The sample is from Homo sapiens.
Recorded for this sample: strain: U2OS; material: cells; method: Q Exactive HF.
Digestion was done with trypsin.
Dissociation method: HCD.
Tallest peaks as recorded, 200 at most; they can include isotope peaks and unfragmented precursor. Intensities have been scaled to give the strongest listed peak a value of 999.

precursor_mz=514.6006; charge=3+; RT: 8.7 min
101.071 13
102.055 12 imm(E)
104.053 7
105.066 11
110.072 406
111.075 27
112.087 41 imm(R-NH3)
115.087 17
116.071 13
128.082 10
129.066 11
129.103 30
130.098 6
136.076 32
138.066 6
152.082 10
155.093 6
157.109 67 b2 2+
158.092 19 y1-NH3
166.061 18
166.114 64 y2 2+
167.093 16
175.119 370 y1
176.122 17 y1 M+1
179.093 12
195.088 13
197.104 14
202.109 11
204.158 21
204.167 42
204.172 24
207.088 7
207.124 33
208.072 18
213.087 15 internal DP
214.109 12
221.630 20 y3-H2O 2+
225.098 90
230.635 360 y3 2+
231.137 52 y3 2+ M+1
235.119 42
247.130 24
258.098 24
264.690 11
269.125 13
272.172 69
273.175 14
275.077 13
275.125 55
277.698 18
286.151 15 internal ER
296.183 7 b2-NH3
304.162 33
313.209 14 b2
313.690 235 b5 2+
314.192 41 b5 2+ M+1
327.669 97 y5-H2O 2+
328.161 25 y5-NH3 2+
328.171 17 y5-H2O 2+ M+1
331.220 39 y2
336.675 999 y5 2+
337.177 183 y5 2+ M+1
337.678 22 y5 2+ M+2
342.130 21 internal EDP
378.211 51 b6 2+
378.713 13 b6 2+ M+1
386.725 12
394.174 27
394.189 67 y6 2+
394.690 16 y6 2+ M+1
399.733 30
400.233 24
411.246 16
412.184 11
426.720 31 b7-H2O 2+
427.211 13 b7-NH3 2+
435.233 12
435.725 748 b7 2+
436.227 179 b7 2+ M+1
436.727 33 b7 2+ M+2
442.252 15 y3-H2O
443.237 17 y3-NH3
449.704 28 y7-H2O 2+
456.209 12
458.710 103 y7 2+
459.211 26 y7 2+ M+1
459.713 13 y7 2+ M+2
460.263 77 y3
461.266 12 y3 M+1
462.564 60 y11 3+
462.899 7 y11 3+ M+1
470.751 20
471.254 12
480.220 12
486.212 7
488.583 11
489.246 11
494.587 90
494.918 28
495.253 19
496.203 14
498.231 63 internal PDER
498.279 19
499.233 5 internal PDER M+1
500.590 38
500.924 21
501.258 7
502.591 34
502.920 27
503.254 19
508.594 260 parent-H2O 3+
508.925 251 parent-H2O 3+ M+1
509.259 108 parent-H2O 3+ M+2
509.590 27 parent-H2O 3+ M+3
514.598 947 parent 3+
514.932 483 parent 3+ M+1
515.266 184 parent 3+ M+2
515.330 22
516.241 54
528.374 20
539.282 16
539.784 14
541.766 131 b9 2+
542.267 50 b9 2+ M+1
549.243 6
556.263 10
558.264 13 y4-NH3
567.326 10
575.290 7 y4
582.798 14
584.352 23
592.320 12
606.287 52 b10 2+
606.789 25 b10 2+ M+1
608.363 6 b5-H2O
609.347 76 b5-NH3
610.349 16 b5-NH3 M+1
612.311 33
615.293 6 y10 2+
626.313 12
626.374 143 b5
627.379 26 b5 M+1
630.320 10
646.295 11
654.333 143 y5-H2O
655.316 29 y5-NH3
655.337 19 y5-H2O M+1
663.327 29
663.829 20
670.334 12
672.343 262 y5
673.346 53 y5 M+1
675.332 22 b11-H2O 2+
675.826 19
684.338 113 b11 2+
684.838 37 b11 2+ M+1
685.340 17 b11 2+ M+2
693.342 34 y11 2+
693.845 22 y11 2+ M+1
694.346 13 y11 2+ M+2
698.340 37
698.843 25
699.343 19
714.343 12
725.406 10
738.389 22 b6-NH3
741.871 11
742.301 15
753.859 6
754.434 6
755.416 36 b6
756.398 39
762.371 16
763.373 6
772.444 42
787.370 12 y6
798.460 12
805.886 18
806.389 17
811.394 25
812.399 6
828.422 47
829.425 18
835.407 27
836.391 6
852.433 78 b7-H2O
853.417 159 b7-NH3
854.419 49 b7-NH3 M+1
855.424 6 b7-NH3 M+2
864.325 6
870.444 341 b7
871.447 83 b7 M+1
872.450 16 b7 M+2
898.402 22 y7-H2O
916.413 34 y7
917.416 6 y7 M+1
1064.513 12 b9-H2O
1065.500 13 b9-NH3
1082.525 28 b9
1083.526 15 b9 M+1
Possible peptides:
1. RRVVDEDPDERR	firm, 99%
Modifications: none
Chemical formula: C61H104N24O23
Precursor error: +6.1 ppm
Bond coverage: 9 of 11
Source protein: Cyclic AMP-responsive element-binding protein 5 (CREB5, Q02930)
Position in protein: 367-378
Precursor neutral mass: 1540.780 Da
Residues the ladder does not order: V3-D5